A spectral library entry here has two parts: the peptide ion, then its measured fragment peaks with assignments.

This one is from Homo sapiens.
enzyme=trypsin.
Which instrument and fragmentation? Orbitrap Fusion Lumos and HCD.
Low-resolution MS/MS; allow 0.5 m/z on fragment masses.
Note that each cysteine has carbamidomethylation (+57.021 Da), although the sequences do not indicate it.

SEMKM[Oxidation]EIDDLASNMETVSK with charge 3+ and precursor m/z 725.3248
<peaks>
171.22|148
175.26|150
185.17|163
187.16|153
189.19|284 (a(2))
201.16|177
216.26|121 (y(2)-18)
217.18|515 (b(2))
229.24|133
234.22|313 (y(2))
260.21|138
284.26|173
298.38|128
333.26|247 (y(3))
344.22|192
377.08|140
419.26|187
420.04|159
434.35|352 (y(4))
476.25|147 (b(4))
494.37|145
545.39|123 (y(5)-18)
548.35|322 (b(9)^2)
549.20|159
563.32|288 (y(5))
564.22|123 (y(5)+i)
584.25|153
589.39|141
640.36|128 (b(11)^2)
672.60|185
694.45|218 (y(6))
697.80|162
716.53|160
718.47|154
748.42|136
752.45|328 (b(6))
753.42|145 (b(6)+i)
808.51|304 (y(7))
809.48|207
833.53|282
834.45|129
865.48|214 (b(7))
878.46|116 (y(8)-17)
879.42|244
880.44|172
895.54|999 (y(8))
896.52|509 (y(8)+i)
897.39|148
948.64|161
949.58|174
962.58|138
966.58|815 (y(9))
967.60|411 (y(9)+i)
968.57|139
980.52|200 (b(8))
1019.55|458
1020.54|193
1031.51|174
1079.58|137 (y(10))
1095.53|777 (b(9))
1096.57|512 (b(9)+i)
1097.63|226
1166.64|363
1167.65|187
</peaks>
Estimated confidence: 85%
Lower-ranked matches: SEM[Oxidation]KMEIDDLASNMETVSK 10%

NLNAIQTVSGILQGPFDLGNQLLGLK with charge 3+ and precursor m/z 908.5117
<peaks>
186.21|204
200.24|366 (a(2))
201.27|182
217.13|271
228.23|401 (b(2))
242.18|363 (y(2)-18)
245.19|245
258.17|266
299.22|283 (y(3)-18)
300.20|224
317.27|585 (y(3))
327.24|180
342.17|303 (b(3))
360.15|321
396.19|198 (b(4)-17)
413.27|562 (b(4))
414.19|186 (b(4)+i)
417.24|208
430.26|378 (y(4))
431.20|177
526.32|314 (b(5))
527.22|166
528.39|202
543.40|280 (y(5))
658.16|381 (y(12)^2)
659.24|172
671.53|249 (y(6))
686.53|239 (y(13)^2)
708.63|166
737.38|177 (b(7)-18)
738.37|199 (b(7)-17)
750.73|179 (y(14)^2)
755.48|211 (b(7))
785.62|352 (y(7))
836.52|193 (b(8)-18)
837.56|232 (b(8)-17)
842.62|999 (y(8))
843.68|532 (y(8)+i)
854.54|180 (b(8))
879.52|228
884.55|171
924.63|170 (b(9)-17)
955.66|497 (y(9))
956.69|309 (y(9)+i)
980.55|330 (b(10)-18)
981.54|220
998.65|264 (b(10))
1056.64|164
1070.70|581 (y(10))
1071.65|417 (y(10)+i)
1094.83|179
1111.66|269 (b(11))
1112.66|190 (b(11)+i)
1217.78|231 (y(11))
1218.81|173 (y(11)+i)
1314.87|656 (y(12))
1315.90|508 (y(12)+i)
1316.78|210
1371.88|876 (y(13))
1372.83|883 (y(13)+i)
1373.84|343
1482.91|272
1483.92|192
1613.01|177 (y(15))
</peaks>
Estimated confidence: 99%

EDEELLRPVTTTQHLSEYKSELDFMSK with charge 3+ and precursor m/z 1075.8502
<peaks>
216.24|149 (y(2)-18)
234.10|395 (y(2))
365.19|289 (y(3))
503.17|171 (b(4))
512.33|501 (y(4))
513.24|131 (y(4)+i)
627.34|204 (y(5))
802.77|156
803.73|179
811.61|301
817.20|134
825.55|689 (b(14)^2)
857.58|155 (y(14)^2)
867.65|161
869.33|190
882.19|352 (b(15)^2)
883.19|133
885.51|398 (b(7))
886.60|134 (b(7)+i)
916.71|148 (b(16)-18^2)
925.70|167 (b(16)^2)
949.04|131
955.06|136
956.54|407 (y(8))
957.62|147 (y(8)+i)
981.75|141
990.33|364 (b(17)^2)
994.96|226 (y(25)^3)
1027.53|196
1057.93|144
1064.26|304 (y(18)-18^2)
1066.86|152
1070.31|999 (p-18^3)
1071.50|218
1072.10|153
1081.62|194 (b(9))
1084.64|285 (y(9))
1135.88|163 (b(19)^2)
1171.21|163 (y(20)^2)
1182.64|139 (b(10))
1247.73|295 (y(10))
1248.80|262 (y(10)+i)
1265.74|135 (b(11)-18)
1349.40|258
1358.33|550
1376.89|149
1377.72|151
1384.80|178 (b(12))
1385.81|155 (b(12)+i)
1431.99|197
1463.79|647 (y(12))
1464.76|544 (y(12)+i)
1465.79|183
1484.81|169
1485.86|131
1497.11|237 (b(25)^2)
1512.81|808 (b(13))
1513.86|519 (b(13)+i)
1514.89|138
1576.86|214 (y(13))
1577.86|181 (y(13)+i)
1595.89|136
1649.94|149 (b(14))
1713.87|133 (y(14))
</peaks>
Estimated confidence: 90%

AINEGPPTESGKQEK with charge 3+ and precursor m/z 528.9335
<peaks>
141.13|64
147.15|117 (y(1))
155.11|91
157.16|835 (a(2))
158.18|95
169.13|76
185.19|254 (b(2))
186.19|178
216.19|89
217.22|194
218.24|100
225.21|52
226.18|89
244.11|207
245.13|122
299.19|78 (b(3))
301.17|78
346.33|60
354.22|52
404.28|55 (y(3))
436.48|999
455.51|47 (b(9)^2)
456.44|69
472.44|142
484.66|57
502.53|99 (y(9)^2)
511.49|46
519.71|46
520.37|98
542.02|73 (y(10)-18^2)
550.90|559 (y(10)^2)
551.52|157
570.45|121 (y(11)-18^2)
574.41|52
579.56|624 (y(11)^2)
583.30|46
589.30|50 (y(5))
600.47|46
611.38|78
612.34|48
627.43|414
628.36|107
635.02|120 (y(12)-18^2)
644.09|133 (y(12)^2)
649.26|104
676.37|113 (y(6))
682.47|57
683.45|76
692.44|170
701.13|515 (y(13)^2)
703.48|55
774.46|197
775.44|83
797.38|70
805.44|60 (y(7))
871.49|364
872.55|168
906.54|89 (y(8))
1003.68|407 (y(9))
1004.62|131 (y(9)+i)
1100.68|158 (y(10))
1101.68|64 (y(10)+i)
1157.69|123 (y(11))
1158.68|62 (y(11)+i)
</peaks>
Estimated confidence: 99%